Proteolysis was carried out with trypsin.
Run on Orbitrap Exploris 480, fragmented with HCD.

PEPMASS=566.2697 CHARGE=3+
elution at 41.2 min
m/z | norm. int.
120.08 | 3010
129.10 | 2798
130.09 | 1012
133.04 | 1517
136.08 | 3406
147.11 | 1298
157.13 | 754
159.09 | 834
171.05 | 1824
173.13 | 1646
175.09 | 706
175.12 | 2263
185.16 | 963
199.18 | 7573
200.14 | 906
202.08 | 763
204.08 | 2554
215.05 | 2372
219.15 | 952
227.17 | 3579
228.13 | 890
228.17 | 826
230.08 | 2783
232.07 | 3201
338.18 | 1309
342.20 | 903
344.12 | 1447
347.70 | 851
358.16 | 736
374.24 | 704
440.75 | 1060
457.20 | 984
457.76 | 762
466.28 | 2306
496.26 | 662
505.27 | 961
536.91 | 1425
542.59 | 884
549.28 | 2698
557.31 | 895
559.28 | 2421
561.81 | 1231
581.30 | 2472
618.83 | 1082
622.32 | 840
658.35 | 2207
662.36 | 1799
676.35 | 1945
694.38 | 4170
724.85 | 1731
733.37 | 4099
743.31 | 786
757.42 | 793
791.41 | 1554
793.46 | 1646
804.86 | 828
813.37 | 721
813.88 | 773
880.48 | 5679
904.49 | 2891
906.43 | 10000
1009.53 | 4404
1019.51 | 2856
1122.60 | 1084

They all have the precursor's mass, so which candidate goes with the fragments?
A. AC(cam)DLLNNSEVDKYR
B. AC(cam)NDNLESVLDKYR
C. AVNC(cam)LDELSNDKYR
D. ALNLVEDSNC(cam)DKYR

The answer is B.

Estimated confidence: very high
Peak labels: 175.12 [y1] | 338.18 [y2] | 466.28 [y3] | 581.30 [y4] | 694.38 [y5] | 347.70 [y5^2] | 793.46 [y6] | 880.48 [y7] | 440.75 [y7^2] | 1009.53 [y8] | 505.27 [y8^2] | 1122.60 [y9] | 561.81 [y9^2] | 618.83 [y10^2] | 676.35 [y11^2] | 733.37 [y12^2] | 542.59 [y13^3] | 232.07 [b2] | 496.26 [y8-18^2] | 724.85 [y12-17^2] | 804.86 [y13-17^2] | 204.08 [a2] | 344.12 [internal-NDN] | 457.20 [internal-NDNL] | 133.04 [imm C(cam)] | 136.08 [imm Y]